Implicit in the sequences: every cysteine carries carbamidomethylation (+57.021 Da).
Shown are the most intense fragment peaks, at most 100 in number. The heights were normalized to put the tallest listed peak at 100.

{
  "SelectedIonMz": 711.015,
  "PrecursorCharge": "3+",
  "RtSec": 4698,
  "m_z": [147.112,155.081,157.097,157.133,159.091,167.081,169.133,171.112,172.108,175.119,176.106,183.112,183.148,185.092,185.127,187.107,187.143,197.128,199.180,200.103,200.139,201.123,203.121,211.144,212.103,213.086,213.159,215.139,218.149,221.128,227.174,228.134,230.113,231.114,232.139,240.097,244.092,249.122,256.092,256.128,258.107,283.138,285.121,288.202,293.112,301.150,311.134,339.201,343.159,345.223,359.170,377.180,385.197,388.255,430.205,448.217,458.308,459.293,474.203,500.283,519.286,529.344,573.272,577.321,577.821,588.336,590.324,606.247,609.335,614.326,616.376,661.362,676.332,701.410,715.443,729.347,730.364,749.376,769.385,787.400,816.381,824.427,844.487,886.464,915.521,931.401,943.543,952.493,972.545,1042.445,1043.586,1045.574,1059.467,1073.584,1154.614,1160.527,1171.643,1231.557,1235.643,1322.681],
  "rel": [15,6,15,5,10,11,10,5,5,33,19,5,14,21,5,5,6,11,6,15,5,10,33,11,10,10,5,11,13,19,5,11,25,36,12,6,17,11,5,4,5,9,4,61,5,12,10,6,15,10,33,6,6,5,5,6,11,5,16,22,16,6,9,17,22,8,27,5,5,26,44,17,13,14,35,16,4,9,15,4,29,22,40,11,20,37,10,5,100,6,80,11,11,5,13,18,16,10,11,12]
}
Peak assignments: 175.119 y_1 +R, 288.202 y_2 +L, 500.283 y_4 +PD, 614.326 y_5 +N, 729.347 y_6 +D, 816.381 y_7 +S, 931.401 y_8 +D, 1059.467 y_9 +Q, 1160.527 y_10 +T, 1231.557 y_11 +A, 231.114 b_2 +MV, 359.170 b_3 +Q, 474.203 b_4 +D, 573.272 b_5 +V, 787.400 b_7 +LT, 1042.445 y_9-NH3, 769.385 b_7-H2O, 203.121 a_2, 283.138 int(ATQ-H2O), 301.150 int(ATQ), 343.159 int(VQD)
ID: MVQDVLTLATQDSDNPDLR
Certainty: 0.99
Calculated mass: 2130.0263 Da
Share of listed intensity explained: 30%
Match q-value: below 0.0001
Protein match: Clathrin/coatomer adaptor adaptin-like N-terminal domain-containing protein (PANT1444_LOCUS19258, A0A7S0NE38)
Location: 536-554
Organism: Phaeocystis antarctica
Measured neutral mass: 2130.023 Da

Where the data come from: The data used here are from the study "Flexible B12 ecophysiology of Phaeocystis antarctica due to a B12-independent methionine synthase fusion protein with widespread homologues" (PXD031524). The sample was prepared from Phaeocystis antarctica. Enzyme: trypsin. Spectra were acquired on Q Exactive.